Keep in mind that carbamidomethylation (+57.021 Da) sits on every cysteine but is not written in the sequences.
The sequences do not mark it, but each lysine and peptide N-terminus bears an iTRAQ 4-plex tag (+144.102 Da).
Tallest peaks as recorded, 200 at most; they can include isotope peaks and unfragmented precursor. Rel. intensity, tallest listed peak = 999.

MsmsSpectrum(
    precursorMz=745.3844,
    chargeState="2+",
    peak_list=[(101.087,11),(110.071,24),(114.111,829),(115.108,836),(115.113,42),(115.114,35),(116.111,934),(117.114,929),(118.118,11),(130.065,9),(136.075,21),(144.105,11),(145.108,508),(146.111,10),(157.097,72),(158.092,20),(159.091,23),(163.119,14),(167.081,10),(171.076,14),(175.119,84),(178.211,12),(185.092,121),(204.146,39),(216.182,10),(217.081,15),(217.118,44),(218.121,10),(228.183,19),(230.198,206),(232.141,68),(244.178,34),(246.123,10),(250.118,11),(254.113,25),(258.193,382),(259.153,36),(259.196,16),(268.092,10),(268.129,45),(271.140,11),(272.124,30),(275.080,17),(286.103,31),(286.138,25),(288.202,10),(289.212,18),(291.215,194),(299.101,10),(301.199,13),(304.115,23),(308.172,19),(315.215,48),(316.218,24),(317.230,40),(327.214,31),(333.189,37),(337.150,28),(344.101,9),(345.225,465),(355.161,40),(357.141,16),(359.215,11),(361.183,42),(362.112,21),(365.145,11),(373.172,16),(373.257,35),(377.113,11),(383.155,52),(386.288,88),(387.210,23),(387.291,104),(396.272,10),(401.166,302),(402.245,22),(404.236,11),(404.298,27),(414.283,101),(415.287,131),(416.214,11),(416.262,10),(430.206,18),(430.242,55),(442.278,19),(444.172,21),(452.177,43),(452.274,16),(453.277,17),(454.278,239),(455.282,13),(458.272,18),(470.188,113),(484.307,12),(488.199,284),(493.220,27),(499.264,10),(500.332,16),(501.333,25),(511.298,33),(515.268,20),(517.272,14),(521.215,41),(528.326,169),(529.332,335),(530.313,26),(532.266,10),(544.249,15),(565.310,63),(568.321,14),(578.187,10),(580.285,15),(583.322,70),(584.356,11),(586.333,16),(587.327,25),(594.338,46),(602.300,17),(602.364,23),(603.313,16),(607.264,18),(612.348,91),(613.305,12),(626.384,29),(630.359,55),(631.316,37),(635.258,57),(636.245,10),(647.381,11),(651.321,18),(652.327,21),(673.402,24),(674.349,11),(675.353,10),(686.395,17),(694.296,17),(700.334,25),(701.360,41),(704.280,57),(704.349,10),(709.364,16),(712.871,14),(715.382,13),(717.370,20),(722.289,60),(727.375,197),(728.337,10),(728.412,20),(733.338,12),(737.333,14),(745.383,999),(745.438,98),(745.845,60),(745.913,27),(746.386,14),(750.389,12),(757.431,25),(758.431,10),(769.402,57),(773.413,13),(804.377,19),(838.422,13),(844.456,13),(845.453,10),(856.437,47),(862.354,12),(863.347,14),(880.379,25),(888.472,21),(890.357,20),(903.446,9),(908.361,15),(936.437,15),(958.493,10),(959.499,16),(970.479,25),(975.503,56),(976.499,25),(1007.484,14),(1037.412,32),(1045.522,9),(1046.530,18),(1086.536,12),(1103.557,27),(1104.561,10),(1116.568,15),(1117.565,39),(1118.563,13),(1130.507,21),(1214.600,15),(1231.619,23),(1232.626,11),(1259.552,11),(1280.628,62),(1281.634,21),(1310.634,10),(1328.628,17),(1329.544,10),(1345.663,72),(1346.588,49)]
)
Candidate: NQQSMAVGNLGAR
Confidence: 0.90
Mods: only the fixed ones; Molecular formula: C57[13C]3H104N21[15N]O20S; Theoretical neutral mass: 1488.7589 Da; Mass error: -3.1 ppm; Explained intensity: 44%; Stretches of unproven order: G8-N9, L10-A12
Peak annotations:
* 114.111 = tag reporter
* 115.108 = tag reporter
* 115.113 = tag reporter
* 115.114 = tag reporter
* 116.111 = tag reporter
* 117.114 = tag reporter
* 118.118 = tag reporter isotope
* 145.108 = tag ion
* 146.111 = tag ion isotope
* 158.092 = y1-NH3
* 175.119 = y1
* 259.153 = b1
* 359.215 = a2
* 387.210 = b2
* 416.262 = y4
* 515.268 = b3
* 587.327 = y6
* 602.300 = b4
* 686.395 = y7
* 733.338 = b5
* 745.383 = prec++
* 757.431 = y8
* 758.431 = y8 isotope
* 804.377 = b6
* 888.472 = y9
* 903.446 = b7
* 975.503 = y10
* 976.499 = y10 isotope
* 1086.536 = y11-NH3
* 1103.557 = y11
* 1104.561 = y11 isotope
* 1214.600 = y12-NH3
* 1231.619 = y12
* 1232.626 = y12 isotope

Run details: The sample was obtained from Mus musculus. Sample details: material: sperm; itraq mix: Cmtm4 knockout and wild type. Protease: trypsin. Acquired on Q Exactive.